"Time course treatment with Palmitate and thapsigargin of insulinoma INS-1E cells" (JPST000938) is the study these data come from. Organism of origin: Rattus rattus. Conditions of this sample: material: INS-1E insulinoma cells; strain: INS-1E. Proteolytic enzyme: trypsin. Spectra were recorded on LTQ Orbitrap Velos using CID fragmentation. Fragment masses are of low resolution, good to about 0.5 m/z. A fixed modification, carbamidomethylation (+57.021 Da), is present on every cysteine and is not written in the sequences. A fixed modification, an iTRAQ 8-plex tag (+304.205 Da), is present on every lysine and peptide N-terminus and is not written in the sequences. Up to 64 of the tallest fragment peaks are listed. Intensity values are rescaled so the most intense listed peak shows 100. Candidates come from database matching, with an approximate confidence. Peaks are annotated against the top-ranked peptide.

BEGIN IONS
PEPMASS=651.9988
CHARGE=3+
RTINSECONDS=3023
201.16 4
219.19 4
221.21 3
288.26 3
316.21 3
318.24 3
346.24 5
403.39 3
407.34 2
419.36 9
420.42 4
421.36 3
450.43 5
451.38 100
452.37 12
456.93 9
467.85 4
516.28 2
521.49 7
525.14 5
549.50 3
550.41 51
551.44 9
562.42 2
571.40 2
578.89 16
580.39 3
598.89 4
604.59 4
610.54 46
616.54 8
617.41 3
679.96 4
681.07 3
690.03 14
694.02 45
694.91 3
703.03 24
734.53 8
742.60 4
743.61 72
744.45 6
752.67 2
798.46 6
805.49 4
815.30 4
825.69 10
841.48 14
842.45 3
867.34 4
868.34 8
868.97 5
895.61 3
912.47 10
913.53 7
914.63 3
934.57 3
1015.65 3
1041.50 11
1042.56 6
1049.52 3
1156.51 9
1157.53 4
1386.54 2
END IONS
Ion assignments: y1 +K = 451.38, y2 +V = 550.41, y4 +FT = 798.46, b1 +N = 419.36, b4 +CM[Dioxidation]V = 841.48, b5 +A = 912.47, b5^2+ = 456.93, b6 +E = 1041.50, b7 +D = 1156.51, b7^2+ = 578.89, b9^2+ +FT = 703.03, b9-H2O^2+ = 694.02, b10-H2O^2+ = 743.61, y1 M+1 = 452.37, y2 M+1 = 551.44, b4 M+1 = 842.45, b7 M+1 = 1157.53
Candidates:
  NCM[Dioxidation]VAEDFTVK - 0.90
Molecular formula: C69[13C]14H136N20[15N]2O27S2 | Calculated mass: 1952.9797 Da | Matched intensity: 62% | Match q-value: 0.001 | Observed mass: 1952.975 Da